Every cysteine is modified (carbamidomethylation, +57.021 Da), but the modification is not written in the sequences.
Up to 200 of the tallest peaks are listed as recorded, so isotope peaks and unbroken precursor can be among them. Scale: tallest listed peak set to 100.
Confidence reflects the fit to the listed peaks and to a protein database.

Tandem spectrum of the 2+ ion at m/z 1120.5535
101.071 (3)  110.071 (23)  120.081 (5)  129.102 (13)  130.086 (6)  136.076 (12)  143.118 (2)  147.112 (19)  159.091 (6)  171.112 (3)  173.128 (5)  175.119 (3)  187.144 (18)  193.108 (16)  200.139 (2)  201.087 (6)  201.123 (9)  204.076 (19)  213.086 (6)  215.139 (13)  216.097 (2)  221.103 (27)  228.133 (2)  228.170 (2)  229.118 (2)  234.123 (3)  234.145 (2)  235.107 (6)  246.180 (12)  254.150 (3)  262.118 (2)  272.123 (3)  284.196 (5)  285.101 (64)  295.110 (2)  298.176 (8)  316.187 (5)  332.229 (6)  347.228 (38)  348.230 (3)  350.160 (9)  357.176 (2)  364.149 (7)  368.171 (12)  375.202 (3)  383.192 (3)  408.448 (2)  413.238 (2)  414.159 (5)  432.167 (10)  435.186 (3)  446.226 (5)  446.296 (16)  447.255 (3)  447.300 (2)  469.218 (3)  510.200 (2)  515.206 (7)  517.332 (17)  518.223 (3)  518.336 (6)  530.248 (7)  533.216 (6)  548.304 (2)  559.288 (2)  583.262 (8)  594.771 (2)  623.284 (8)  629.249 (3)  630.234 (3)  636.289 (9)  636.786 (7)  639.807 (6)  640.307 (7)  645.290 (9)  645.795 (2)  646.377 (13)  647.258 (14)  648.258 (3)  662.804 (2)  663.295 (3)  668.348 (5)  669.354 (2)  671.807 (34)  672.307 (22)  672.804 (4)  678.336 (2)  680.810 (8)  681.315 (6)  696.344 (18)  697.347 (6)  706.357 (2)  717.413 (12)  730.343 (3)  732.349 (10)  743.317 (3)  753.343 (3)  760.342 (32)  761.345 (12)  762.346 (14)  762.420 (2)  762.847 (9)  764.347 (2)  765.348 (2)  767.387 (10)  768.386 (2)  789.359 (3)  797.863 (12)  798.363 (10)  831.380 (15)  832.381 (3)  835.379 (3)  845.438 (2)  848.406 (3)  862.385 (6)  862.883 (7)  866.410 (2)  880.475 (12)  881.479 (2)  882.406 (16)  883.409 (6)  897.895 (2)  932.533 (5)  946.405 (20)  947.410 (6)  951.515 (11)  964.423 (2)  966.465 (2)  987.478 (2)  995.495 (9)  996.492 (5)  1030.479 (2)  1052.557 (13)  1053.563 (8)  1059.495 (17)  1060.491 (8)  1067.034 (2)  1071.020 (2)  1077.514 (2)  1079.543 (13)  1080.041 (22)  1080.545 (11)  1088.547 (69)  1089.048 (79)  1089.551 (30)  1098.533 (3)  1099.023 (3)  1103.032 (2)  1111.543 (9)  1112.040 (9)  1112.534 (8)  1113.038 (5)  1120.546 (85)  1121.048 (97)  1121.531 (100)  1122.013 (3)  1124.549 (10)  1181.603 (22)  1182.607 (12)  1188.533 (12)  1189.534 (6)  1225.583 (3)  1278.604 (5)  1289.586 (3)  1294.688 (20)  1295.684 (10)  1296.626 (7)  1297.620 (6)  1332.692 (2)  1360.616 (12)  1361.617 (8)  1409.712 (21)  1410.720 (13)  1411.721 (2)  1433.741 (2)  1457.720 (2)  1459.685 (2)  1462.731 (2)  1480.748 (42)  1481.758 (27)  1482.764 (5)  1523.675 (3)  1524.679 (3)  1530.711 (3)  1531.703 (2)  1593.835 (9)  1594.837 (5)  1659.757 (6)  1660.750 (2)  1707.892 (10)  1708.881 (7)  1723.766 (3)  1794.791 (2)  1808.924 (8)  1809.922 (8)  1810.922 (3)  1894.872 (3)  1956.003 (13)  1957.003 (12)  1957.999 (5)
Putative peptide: HM[+15.9949]FTNLADIETAYAEAVTVK
Confidence in the match: 99%
Calculated monoisotopic mass: 2239.0831 Da
Share of listed intensity explained: 78%
Backbone bonds with an ion: 18 of 19
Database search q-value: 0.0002
Neutral mass: 2239.092 Da
Explained peaks:
| m/z | ion |
|---|---|
| 110.071 | immonium H |
| 120.081 | immonium F |
| 129.102 | y1-H2O |
| 130.086 | y1-NH3 |
| 136.076 | immonium Y |
| 143.118 | AV-CO internal |
| 147.112 | y1 |
| 171.112 | AV internal |
| 173.128 | VT-CO internal |
| 200.139 | NL-CO internal |
| 201.087 | AE internal |
| 201.123 | VT internal |
| 216.097 | TN internal |
| 221.103 | b2-CH4SO |
| 228.133 | NL internal |
| 228.170 | y2-H2O |
| 229.118 | DI internal |
| 235.107 | AY internal |
| 246.180 | y2 |
| 272.123 | AEA internal |
| 285.101 | b2 |
| 295.110 | M[+15.9949]F internal |
| 347.228 | y3 |
| 348.230 | y3 isotope |
| 364.149 | YAE internal |
| 368.171 | b3-CH4SO |
| 413.238 | LADI internal |
| 414.159 | b3-H2O |
| 432.167 | b3 |
| 435.186 | AYAE internal |
| 446.296 | y4 |
| 447.300 | y4 isotope |
| 469.218 | b4-CH4SO |
| 510.200 | M[+15.9949]FTN internal |
| 515.206 | b4-H2O |
| 517.332 | y5 |
| 518.336 | y5 isotope |
| 533.216 | b4 |
| 583.262 | b5-CH4SO |
| 594.771 | b10++ |
| 629.249 | b5-H2O |
| 630.234 | b5-NH3 |
| 636.289 | b11-H2O++ |
| 636.786 | b11-H2O++ isotope |
| 645.290 | b11++ |
| 645.795 | b11++ isotope |
| 646.377 | y6 |
| 647.258 | b5 |
| 648.258 | b5 isotope |
| 671.807 | b12-H2O++ |
| 672.307 | b12-H2O++ isotope |
| 672.804 | b12-H2O++ 2nd isotope |
| 680.810 | b12++ |
| 681.315 | b12++ isotope |
| 696.344 | b6-CH4SO |
| 697.347 | b6-CH4SO isotope |
| 717.413 | y7 |
| 732.349 | a6 |
| 743.317 | b6-NH3 |
| 753.343 | b13-H2O++ |
| 760.342 | b6 |
| 761.345 | b6 isotope |
| 762.346 | b13++ |
| 762.847 | b13++ isotope |
| 767.387 | b7-CH4SO |
| 768.386 | b7-CH4SO isotope |
| 797.863 | b14++ |
| 798.363 | b14++ isotope |
| 831.380 | b7 |
| 832.381 | b7 isotope |
| 845.438 | y16-H2O++ |
| 862.385 | b15++ |
| 862.883 | b15++ isotope |
| 880.475 | y8 |
| 881.479 | y8 isotope |
| 882.406 | b8-CH4SO |
| 883.409 | b8-CH4SO isotope |
| 897.895 | b16++ |
| 946.405 | b8 |
| 947.410 | b8 isotope |
| 951.515 | y9 |
| 995.495 | b9-CH4SO |
| 996.492 | b9-CH4SO isotope |
| 1052.557 | y10 |
| 1053.563 | y10 isotope |
| 1059.495 | b9 |
| 1060.491 | b9 isotope |
| 1088.547 | prec-CH4SO++ |
| 1089.048 | prec-CH4SO++ isotope |
| 1089.551 | prec-CH4SO++ 2nd isotope |
| 1111.543 | prec-H2O++ |
| 1112.040 | prec-H2O++ isotope |
| 1112.534 | prec-H2O++ 2nd isotope |
| 1113.038 | prec-H2O++ 3rd isotope |
| 1120.546 | prec++ |
| 1121.048 | prec++ isotope |
| 1181.603 | y11 |
| 1182.607 | y11 isotope |
| 1188.533 | b10 |
| 1189.534 | b10 isotope |
| 1225.583 | b11-CH4SO |
| 1289.586 | b11 |
| 1294.688 | y12 |
| 1295.684 | y12 isotope |
| 1296.626 | b12-CH4SO |
| 1297.620 | b12-CH4SO isotope |
| 1360.616 | b12 |
| 1361.617 | b12 isotope |
| 1409.712 | y13 |
| 1410.720 | y13 isotope |
| 1411.721 | y13 2nd isotope |
| 1459.685 | b13-CH4SO |
| 1462.731 | y14-H2O |
| 1480.748 | y14 |
| 1481.758 | y14 isotope |
| 1482.764 | y14 2nd isotope |
| 1523.675 | b13 |
| 1524.679 | b13 isotope |
| 1530.711 | b14-CH4SO |
| 1531.703 | b14-CH4SO isotope |
| 1593.835 | y15 |
| 1594.837 | y15 isotope |
| 1659.757 | b15-CH4SO |
| 1660.750 | b15-CH4SO isotope |
| 1707.892 | y16 |
| 1723.766 | b15 |
| 1794.791 | b16 |
| 1808.924 | y17 |
| 1809.922 | y17 isotope |
| 1810.922 | y17 2nd isotope |
| 1956.003 | y18 |
| 1957.003 | y18 isotope |
| 1957.999 | y18 2nd isotope |

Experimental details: Proteins extracted in Laemmli buffer with DTT, sonication, 95 °C, then urea; SDS-PAGE in-gel tryptic digest; label-free nanoLC-MS/MS on C18 with Q Exactive HF, data-dependent top-20 HCD; X!Tandem search against metagenomes. The sample: organism: microbial mat metagenome (Epsilon- and Gammaproteobacteria); material: filamentous microbial biofilm; setting: shallow-water marine gas vent, about 3 m depth; extract: total protein, Laemmli buffer and urea, in-gel trypsin digest; method: label-free nanoLC-MS/MS, C18, Q Exactive HF, data-dependent acquisition. Digestion: trypsin.